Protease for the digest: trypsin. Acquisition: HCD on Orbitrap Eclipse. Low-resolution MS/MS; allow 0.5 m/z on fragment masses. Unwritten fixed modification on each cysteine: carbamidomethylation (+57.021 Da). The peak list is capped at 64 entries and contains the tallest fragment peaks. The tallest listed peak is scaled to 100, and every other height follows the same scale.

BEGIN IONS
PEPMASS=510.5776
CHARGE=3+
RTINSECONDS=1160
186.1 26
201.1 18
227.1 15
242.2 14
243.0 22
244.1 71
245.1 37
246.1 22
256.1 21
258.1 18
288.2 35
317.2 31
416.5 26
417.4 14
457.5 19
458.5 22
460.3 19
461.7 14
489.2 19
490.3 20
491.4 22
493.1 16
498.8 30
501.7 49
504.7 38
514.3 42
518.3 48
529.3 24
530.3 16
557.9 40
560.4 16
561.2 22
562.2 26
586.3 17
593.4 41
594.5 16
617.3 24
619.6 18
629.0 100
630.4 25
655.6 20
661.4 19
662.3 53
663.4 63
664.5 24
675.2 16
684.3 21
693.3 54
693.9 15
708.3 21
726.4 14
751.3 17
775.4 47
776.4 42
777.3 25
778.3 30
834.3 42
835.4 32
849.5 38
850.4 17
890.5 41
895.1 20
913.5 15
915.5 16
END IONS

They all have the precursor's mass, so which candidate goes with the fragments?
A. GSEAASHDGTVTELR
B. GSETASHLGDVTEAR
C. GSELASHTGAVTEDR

(A)
Counting the matched b and y ions gives 14 for A, 5 for B and 5 for C.

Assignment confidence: confident
Peak labels: 288.2 is y2, 518.3 is y4, 617.3 is y5, 775.4 is y7, 890.5 is y8, 514.3 is y9++, 557.9 is y10++, 593.4 is y11++, 629.0 is y12++, 693.3 is y13++, 913.5 is b10, 256.1 is b3-H2O, 504.7 is p-H2O+++